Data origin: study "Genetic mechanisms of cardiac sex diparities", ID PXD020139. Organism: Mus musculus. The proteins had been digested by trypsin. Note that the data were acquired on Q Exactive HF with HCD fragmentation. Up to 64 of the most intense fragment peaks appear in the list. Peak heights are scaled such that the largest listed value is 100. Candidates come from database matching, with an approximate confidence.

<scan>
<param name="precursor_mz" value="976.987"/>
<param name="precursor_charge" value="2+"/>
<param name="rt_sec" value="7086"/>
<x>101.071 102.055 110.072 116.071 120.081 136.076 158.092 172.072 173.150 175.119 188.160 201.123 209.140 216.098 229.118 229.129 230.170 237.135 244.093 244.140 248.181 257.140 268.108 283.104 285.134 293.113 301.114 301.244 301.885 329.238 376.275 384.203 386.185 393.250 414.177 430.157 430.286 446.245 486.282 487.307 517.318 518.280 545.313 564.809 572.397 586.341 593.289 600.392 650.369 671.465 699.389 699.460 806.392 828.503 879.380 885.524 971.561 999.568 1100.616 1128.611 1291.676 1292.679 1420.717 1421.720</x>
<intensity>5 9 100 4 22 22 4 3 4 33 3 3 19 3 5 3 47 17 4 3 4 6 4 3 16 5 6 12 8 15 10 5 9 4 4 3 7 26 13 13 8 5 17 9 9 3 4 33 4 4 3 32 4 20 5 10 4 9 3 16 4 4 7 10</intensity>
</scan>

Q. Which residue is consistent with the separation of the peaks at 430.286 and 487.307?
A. The observed gap, 57.021, agrees with the residue mass of glycine (G), 57.021.

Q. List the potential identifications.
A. (+229.16)-VTGLVEGNEYEFHVM, probability 0.99

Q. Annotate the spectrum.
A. 102.06 imm. E, 110.07 imm. H, 120.08 imm. F, 136.08 imm. Y, 172.07 internal-GN, 201.12 internal-VE-28, 209.14 internal-HV-28, 216.10 internal-NE-28, 229.12 internal-VE, 230.17 whole tag, 237.14 internal-HV, 244.09 internal-NE, 257.14 internal-FH-28, 283.10 internal-EGN-18, 285.13 internal-FH, 293.11 internal-EY, 301.11 internal-EGN, 301.24 a1, 329.24 b1, 384.20 internal-FHV, 386.19 y3, 414.18 internal-EFH, 430.16 internal-EGNE, 430.29 b2, 487.31 b3, 572.40 a4, 600.39 b4, 671.47 a5, 699.46 b5, 828.50 b6, 885.52 b7, 999.57 b8, 1100.62 a9, 1128.61 b9, 1291.68 b10, 1292.68 b10 iso1, 1420.72 b11, 1421.72 b11 iso1

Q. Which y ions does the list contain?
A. y3.

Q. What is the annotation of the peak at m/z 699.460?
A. The peak at m/z 699.460 comes from b5, that is, the first 5 residues (VTGLV), charge 1+.

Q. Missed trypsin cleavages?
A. No missed sites.